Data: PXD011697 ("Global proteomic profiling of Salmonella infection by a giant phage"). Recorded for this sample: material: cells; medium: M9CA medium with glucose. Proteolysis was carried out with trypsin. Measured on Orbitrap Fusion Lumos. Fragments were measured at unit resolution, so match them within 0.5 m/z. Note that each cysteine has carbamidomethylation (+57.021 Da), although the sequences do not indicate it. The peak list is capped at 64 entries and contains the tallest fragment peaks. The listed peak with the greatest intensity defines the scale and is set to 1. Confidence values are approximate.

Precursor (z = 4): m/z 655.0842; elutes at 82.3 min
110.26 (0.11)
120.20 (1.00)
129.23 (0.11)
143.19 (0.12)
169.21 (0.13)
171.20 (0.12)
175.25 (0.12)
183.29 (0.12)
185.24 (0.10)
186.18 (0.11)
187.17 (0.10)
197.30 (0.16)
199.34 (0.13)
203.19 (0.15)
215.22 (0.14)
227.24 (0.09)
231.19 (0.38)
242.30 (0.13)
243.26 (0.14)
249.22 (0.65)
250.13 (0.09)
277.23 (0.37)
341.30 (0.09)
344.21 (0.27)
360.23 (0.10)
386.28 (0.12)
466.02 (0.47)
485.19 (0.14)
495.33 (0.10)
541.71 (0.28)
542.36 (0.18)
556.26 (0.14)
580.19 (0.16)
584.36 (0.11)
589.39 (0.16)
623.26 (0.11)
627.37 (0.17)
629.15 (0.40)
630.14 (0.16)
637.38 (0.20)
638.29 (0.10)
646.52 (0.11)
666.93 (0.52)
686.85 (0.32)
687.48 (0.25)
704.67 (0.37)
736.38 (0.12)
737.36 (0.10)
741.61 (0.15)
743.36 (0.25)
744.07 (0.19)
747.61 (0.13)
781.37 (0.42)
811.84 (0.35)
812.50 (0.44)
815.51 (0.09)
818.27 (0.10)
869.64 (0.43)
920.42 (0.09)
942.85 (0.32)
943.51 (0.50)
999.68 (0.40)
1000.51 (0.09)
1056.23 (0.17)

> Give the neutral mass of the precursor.
Multiplying (m/z − 1.00728) by 4 gives a neutral mass of 2616.308 Da.

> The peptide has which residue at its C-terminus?
Arginine, i.e. R.

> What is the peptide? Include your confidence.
{"FETEIIFDHINNVDLQNRPFR": "99%"}

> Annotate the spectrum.
  175.25 y1
  466.02 y7++
  686.85 y11++
  743.36 y12++
  811.84 y13++
  869.64 y14++
  580.19 y14+++
  942.85 y15++
  629.15 y15+++
  999.68 y16++
  666.93 y16+++
  1056.23 y17++
  704.67 y17+++
  747.61 y18+++
  781.37 y19+++
  277.23 b2
  360.23 b3-H2O
  249.22 a2
  623.26 b10++ or y15-H2O+++
  110.26 Imm-H
  120.20 Imm-F

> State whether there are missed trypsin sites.
None were missed.